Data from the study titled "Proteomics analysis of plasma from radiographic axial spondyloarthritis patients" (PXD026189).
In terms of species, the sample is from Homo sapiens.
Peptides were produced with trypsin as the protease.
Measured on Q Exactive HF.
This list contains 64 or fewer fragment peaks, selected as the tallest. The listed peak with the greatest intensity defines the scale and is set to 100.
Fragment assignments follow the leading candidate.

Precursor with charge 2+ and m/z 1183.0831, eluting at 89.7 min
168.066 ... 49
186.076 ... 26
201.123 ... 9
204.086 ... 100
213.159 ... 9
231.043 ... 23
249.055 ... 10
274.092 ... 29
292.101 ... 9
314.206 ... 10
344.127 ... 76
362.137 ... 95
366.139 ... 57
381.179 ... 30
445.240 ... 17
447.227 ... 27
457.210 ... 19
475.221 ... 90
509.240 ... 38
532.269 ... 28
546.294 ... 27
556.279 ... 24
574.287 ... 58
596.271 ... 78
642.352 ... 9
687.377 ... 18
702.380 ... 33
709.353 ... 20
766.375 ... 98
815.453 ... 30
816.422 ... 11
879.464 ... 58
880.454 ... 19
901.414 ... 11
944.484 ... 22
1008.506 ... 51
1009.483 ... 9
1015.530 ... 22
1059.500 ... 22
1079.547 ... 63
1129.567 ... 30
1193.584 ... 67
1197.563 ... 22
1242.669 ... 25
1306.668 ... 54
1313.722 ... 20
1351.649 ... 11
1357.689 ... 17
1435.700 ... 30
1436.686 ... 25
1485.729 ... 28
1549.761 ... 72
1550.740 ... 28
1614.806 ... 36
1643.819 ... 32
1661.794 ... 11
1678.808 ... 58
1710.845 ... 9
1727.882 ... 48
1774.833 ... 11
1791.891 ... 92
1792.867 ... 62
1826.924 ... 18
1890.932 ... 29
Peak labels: none
First choice: not identified